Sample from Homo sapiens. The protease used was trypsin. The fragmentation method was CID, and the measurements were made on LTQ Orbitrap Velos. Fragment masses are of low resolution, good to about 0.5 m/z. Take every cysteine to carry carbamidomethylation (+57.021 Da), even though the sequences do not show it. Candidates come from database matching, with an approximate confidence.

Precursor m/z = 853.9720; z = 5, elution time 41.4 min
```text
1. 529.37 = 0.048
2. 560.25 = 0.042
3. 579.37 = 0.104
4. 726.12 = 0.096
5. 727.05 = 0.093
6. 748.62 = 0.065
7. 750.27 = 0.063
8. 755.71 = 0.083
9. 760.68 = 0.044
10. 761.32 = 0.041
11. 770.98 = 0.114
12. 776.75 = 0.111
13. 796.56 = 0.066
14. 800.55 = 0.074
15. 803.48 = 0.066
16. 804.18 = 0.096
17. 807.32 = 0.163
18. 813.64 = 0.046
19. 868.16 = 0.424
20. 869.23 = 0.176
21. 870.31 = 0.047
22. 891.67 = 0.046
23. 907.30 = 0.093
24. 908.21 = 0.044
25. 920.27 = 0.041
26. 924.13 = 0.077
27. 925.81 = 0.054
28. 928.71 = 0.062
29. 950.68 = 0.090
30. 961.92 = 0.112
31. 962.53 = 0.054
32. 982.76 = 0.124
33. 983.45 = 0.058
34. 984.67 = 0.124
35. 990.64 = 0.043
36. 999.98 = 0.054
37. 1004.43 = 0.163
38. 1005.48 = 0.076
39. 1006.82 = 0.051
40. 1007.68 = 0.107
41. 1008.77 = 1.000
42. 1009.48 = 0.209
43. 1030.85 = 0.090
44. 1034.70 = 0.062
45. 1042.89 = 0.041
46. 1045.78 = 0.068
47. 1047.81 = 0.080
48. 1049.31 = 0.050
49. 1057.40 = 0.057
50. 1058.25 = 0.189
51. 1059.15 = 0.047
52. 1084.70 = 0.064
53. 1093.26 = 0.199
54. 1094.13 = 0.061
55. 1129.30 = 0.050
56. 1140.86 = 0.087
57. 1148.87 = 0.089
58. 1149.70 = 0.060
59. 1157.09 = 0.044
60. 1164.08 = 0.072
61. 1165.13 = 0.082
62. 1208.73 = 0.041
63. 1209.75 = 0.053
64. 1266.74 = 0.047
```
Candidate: FSPATHPSEGLEENYCRNPDN[+0.9840]DPQGPWCYTTDPEKR (prob. 0.25); FSPATHPSEGLEENYCRNPDNDPQ[+0.9840]GPWCYTTDPEKR (prob. 0.20); FSPATHPSEGLEENYCRN[+0.9840]PDNDPQGPWCYTTDPEKR (prob. 0.15); FSPATHPSEGLEENYCRNPDNDPQGPWCYTTDPEKR as its M+1 isotope (prob. 0.10)
Neutral mass: 4264.824 Da
Ions assigned for the first candidate:
- y4, 529.37
- b8-H2O, 807.32
- y14 2+, 868.16
- y8, 1009.48
- b29 3+, 1140.86
- b22 2+, 1266.74